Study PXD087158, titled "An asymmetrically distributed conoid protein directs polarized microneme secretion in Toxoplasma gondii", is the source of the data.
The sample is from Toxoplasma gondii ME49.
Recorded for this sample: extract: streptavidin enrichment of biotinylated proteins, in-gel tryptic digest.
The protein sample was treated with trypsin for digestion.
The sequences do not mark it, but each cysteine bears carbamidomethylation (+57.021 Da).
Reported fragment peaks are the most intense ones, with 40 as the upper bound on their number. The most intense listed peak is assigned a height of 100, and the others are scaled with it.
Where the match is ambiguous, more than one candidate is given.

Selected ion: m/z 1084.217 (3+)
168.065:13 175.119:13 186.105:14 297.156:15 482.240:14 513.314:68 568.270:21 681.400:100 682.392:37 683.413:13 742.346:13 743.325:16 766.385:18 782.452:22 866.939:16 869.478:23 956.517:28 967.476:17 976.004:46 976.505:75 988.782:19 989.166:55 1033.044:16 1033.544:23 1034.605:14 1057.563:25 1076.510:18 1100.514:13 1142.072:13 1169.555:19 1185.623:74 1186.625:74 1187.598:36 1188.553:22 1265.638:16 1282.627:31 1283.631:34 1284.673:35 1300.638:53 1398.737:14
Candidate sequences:
* TVGDNVSSPTSAALPAQGAGANVGATSSTPAPGIAR	0.90
Mods: none
Formula: C135H224N42O51
Matched intensity: 63%
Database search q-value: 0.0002
Protein: PLU-1 family protein (TGME49_253750, S8F7G4)
Location: 2982-3017
Organism: Toxoplasma gondii
Neutral mass: 3249.629 Da
Order not shown by the fragments: T1-L14, P15-A21, N22-V23, G24-A25, P30-A31, P32-A35
Fragment assignments:
175.119 y1
513.314 y5
681.400 y7
782.452 y8
869.478 y9
956.517 y10
1057.563 y11
1185.623 y13
1398.737 y15
976.004 y22++
1300.638 b14
568.270 b6-H2O
743.325 b8-NH3
1282.627 b14-H2O
297.156 internal PAQ
482.240 internal PAQGAG
976.505 y22++ iso1
1186.625 y13 iso1
1283.631 b14-H2O iso1